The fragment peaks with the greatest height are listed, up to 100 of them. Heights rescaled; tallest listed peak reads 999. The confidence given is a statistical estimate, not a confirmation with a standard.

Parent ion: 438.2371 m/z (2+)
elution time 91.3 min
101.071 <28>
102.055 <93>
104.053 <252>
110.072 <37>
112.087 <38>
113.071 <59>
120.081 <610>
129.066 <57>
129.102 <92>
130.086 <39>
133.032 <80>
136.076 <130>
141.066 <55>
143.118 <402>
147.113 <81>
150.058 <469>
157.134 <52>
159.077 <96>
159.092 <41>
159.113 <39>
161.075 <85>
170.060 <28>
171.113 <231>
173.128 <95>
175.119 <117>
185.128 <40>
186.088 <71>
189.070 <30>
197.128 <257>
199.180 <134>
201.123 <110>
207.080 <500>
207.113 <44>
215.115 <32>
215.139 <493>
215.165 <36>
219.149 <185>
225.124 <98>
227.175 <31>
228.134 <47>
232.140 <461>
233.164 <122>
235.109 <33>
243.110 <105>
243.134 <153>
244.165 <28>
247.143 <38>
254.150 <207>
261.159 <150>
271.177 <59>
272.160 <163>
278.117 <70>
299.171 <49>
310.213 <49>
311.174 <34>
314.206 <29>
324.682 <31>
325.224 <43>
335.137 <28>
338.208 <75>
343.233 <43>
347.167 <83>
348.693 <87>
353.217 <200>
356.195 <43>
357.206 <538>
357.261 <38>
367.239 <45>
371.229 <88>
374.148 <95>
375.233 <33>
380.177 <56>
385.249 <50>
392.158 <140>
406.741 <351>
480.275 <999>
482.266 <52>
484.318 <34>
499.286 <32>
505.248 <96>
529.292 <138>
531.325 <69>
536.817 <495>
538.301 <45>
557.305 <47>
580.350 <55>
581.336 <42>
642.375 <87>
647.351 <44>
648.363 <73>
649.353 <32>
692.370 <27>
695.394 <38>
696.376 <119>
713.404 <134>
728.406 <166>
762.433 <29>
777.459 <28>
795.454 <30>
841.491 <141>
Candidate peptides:
#1 AVTVLGGAGM (confidence 99%)
Theoretical neutral mass: 874.4582 Da | Precursor mass error: +1.6 ppm | Bonds covered: 8 of 9 | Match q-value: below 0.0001 | Observed mass: 874.460 Da
Ions assigned:
mz,ion
104.05,imm. M
143.12,a2
150.06,y1
171.11,b2
186.09,GGA internal
189.07,y2-18
207.08,y2
228.13,LGG internal
243.11,GGAG internal
244.17,a3
254.15,b3-18
272.16,b3
278.12,y3
299.17,LGGA internal
314.21,TVL internal
335.14,y4
343.23,a4
353.22,b4-18
371.23,b4
392.16,y5
484.32,b5
505.25,y6
580.35,b7-18

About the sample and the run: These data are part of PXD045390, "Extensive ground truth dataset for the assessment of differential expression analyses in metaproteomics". Enzyme used for proteolysis: trypsin. Run on Orbitrap Exploris 480, fragmented with HCD.